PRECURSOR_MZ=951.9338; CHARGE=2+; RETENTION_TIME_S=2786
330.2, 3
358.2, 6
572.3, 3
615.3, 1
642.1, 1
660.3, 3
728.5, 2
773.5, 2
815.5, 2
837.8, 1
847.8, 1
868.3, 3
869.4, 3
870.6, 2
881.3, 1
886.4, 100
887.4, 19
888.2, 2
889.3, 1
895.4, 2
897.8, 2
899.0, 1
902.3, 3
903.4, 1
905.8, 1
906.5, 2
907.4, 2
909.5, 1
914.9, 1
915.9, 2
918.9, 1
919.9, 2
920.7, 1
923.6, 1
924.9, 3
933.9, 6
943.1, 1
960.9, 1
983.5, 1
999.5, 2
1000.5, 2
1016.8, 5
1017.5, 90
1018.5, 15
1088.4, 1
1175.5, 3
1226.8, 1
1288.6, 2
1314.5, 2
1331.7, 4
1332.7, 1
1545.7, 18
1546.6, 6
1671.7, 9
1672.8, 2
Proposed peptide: [+229.1629]-QPC[+57.0215]LSSDPGC[+57.0215]PQDGR, 99%
Monoisotopic mass: 1901.8563 Da | Bond coverage: 5 of 14 | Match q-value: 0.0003 | Species: Mus musculus
Peak identities: 886.4 is y8, 1017.5 is b7, 887.4 is y8 isotope, 1545.7 is y14, 1018.5 is b7 isotope, 1671.7 is b13, 358.2 is b1, 1546.6 is y14 isotope, 1331.7 is b10, 572.3 is y5, 1175.5 is y11, 869.4 is y8-17, 868.3 is y8-18, 728.5 is b4, 1000.5 is b7-17, 1672.8 is b13 isotope, 999.5 is b7-18, 870.6 is y8-17 isotope, 1332.7 is b10 isotope

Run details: Sample: Mus musculus. Enzymatic digestion was performed using trypsin. Mass spectrometer: Orbitrap Fusion Lumos. Fragmentation method: CID. Fragment m/z values are accurate only to about 0.5.